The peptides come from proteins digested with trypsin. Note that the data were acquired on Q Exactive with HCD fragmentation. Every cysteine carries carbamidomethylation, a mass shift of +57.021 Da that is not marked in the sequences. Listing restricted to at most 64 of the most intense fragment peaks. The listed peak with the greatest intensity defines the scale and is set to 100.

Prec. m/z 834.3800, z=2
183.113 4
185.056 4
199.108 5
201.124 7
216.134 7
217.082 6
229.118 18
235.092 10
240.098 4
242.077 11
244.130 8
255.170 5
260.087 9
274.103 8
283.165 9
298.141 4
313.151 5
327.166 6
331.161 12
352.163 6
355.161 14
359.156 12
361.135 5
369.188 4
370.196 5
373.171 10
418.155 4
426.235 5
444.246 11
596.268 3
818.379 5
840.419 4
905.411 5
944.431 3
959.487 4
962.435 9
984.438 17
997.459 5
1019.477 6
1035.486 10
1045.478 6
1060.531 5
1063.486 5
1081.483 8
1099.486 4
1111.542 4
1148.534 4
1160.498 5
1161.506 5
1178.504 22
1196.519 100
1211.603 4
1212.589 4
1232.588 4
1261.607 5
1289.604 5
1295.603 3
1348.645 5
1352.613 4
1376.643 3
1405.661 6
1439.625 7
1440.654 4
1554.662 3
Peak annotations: y2 at 235.09, y10 at 984.44, y12 at 1196.52, y14 at 1352.61, y15 at 1439.63, y16 at 1554.66, b2 at 229.12, b4 at 373.17, b8 at 840.42, b12 at 1232.59, b13 at 1289.60, b14 at 1376.64, y2-H2O at 217.08, y3-H2O at 274.10, y4-H2O at 361.14, y5-H2O at 418.16, y12-H2O at 1178.50, b3-H2O at 298.14, b4-H2O at 355.16, a2 at 201.12, a13 at 1261.61, a14 at 1348.65, internal DSG-H2O at 242.08, internal SGV at 244.13, internal DSG at 260.09, internal DSGV at 359.16, internal PDR at 369.19
Assignment: LDSGVPDRFTGSGSGTD (very strong)
Formula: C68H106N20O29 | Monoisotopic mass: 1666.7435 Da | Precursor mass error: +1.2 ppm | Intensity explained: 60% | Precursor neutral mass: 1666.745 Da | Order taken from the database: P6-D7, F9-S12, T16-D17